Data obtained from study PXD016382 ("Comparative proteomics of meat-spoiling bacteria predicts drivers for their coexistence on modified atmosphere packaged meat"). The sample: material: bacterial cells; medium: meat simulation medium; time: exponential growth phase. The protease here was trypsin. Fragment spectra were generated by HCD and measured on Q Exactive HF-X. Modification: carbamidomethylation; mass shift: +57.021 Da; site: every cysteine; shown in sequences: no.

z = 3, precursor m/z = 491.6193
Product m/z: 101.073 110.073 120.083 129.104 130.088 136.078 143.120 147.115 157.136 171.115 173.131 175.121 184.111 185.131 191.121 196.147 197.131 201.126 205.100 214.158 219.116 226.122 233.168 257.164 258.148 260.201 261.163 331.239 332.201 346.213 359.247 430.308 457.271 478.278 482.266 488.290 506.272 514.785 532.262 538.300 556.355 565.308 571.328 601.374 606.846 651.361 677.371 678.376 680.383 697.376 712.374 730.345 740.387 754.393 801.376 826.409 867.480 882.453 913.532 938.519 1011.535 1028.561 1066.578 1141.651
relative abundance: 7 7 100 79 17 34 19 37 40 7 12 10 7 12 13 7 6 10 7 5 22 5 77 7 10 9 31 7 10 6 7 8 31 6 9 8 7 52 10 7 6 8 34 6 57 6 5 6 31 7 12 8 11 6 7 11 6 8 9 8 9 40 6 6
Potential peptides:
1) IFALN[Deamidated]SNRPLAQK (99%)
Chemical formula: C66H109N19O19 | Calculated monoisotopic mass: 1471.8147 Da | Precursor error: +14.5 ppm | Intensity explained: 70% | Bond coverage: 8 of 12 | Protein match: Ribose-phosphate pyrophosphokinase (prs, A0A2R8A412) | Precursor neutral mass: 1471.836 Da
Assignments: F immonium 120.083 | y1-H2O 129.104 | a2 233.168 | y11++ 606.846 | y9++ 514.785 | y9 1028.561 | int. AL-CO 157.136 | y1 147.115 | y10++ 571.328 | y12++ 680.383 | y8++ 457.271 | b2 261.163 | int. FA 219.116 | y1-NH3 130.088 | int. FA-CO 191.121 | int. AL 185.131 | y2-NH3 258.148 | b3 332.201 | y9-NH3 1011.535 | y8 913.532 | Q immonium 101.073 | y2-H2O 257.164 | y9-NH3++ 506.272 | y3 346.213 | y10 1141.651 | y5 556.355